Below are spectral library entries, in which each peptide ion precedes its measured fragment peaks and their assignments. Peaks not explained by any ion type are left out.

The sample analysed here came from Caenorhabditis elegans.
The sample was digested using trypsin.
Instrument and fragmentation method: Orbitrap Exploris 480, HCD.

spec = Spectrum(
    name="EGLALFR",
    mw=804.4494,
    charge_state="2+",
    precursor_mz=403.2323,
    peakList=[
    (120.080,6,"imm(F)"),
    (157.133,13,"LA-CO internal"),
    (158.092,4,"y(1)-NH3"),
    (159.076,4,"a(2)"),
    (169.060,15,"b(2)-H2O"),
    (175.118,34,"y(1)"),
    (185.128,8,"LA internal"),
    (187.070,15,"b(2)"),
    (282.143,32,"b(3)-H2O"),
    (300.156,4,"b(3)"),
    (305.159,11,"y(2)-NH3"),
    (322.186,71,"y(2)"),
    (353.180,14,"b(4)-H2O"),
    (435.270,74,"y(3)"),
    (506.305,100,"y(4)"),
    (619.388,15,"y(5)"),
    (676.415,12,"y(6)")
]
)
Est. probability: 0.99

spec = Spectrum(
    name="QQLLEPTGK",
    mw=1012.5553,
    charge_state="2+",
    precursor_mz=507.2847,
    peakList=[
    (129.102,27,"y(1)-H2O"),
    (130.085,10,"y(1)-NH3"),
    (147.112,18,"y(1)"),
    (186.123,11,"y(2)-H2O"),
    (199.179,8,"LL-CO internal"),
    (204.133,41,"y(2)"),
    (227.175,7,"LL internal"),
    (239.113,19,"b(2)-H2O"),
    (240.096,43,"b(2)-NH3"),
    (257.123,14,"b(2)"),
    (305.182,15,"y(3)"),
    (352.197,11,"b(3)-H2O"),
    (353.180,45,"b(3)-NH3"),
    (384.221,12,"y(4)-H2O"),
    (402.233,100,"y(4)"),
    (465.282,8,"b(4)-H2O"),
    (466.268,7,"b(4)-NH3"),
    (498.278,84,"precursor-H2O++"),
    (513.264,34,"y(5)-H2O"),
    (531.274,35,"y(5)"),
    (594.322,27,"b(5)-H2O"),
    (644.358,45,"y(6)"),
    (757.443,42,"y(7)")
]
)
Est. probability: 0.99

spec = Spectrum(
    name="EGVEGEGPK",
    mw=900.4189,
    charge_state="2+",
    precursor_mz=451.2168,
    peakList=[
    (127.086,38,"GP-CO internal"),
    (129.101,36,"y(1)-H2O"),
    (147.112,8,"y(1)"),
    (155.081,17,"GP internal"),
    (157.096,6,"GV internal"),
    (159.076,5,"a(2)"),
    (169.060,23,"b(2)-H2O"),
    (187.070,23,"b(2)"),
    (201.122,8,"VE-CO internal"),
    (229.116,7,"VE internal"),
    (244.164,17,"y(2)"),
    (268.128,16,"b(3)-H2O"),
    (286.138,5,"b(3)"),
    (301.186,51,"y(3)"),
    (358.185,5,"y(7)++"),
    (430.227,5,"y(4)"),
    (487.248,100,"y(5)"),
    (616.289,93,"y(6)"),
    (715.359,15,"y(7)"),
    (772.374,17,"y(8)")
]
)
Est. probability: 0.99

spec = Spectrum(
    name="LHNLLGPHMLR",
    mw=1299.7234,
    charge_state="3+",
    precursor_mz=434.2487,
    peakList=[
    (175.118,13,"y(1)"),
    (200.139,32,"NL-CO internal"),
    (223.155,12,"a(2)"),
    (228.134,13,"NL internal"),
    (251.149,29,"b(2)"),
    (288.201,9,"y(2)"),
    (327.178,9,"y(5)++"),
    (355.690,18,"y(6)++"),
    (365.193,10,"b(3)"),
    (396.551,100,"y(10)+++"),
    (419.241,18,"y(3)"),
    (525.799,14,"y(9)++"),
    (556.300,14,"y(4)"),
    (653.350,13,"y(5)"),
    (710.377,35,"y(6)"),
    (823.459,21,"y(7)")
]
)
Est. probability: 0.99

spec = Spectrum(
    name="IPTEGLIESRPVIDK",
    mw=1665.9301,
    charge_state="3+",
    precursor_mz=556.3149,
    peakList=[
    (129.102,19,"y(1)-H2O"),
    (130.086,12,"y(1)-NH3"),
    (147.112,17,"y(1)"),
    (171.112,16,"GL internal"),
    (183.148,8,"a(2)"),
    (199.106,17,"PT internal"),
    (203.101,7,"TE-CO internal"),
    (211.143,8,"b(2)"),
    (231.096,9,"TE internal"),
    (262.140,14,"y(2)"),
    (288.118,9,"TEG internal"),
    (407.739,11,"y(7)++"),
    (498.254,7,"b(5)"),
    (518.620,100,"y(14)+++"),
    (528.805,8,"y(9)++"),
    (540.287,12,"b(10)-NH3++"),
    (613.861,24,"y(11)++"),
    (678.377,41,"y(12)++"),
    (728.899,52,"y(13)++"),
    (777.427,40,"y(14)++"),
    (814.478,9,"y(7)"),
    (943.517,17,"y(8)"),
    (1056.602,15,"y(9)"),
    (1226.701,8,"y(11)")
]
)
Est. probability: 0.99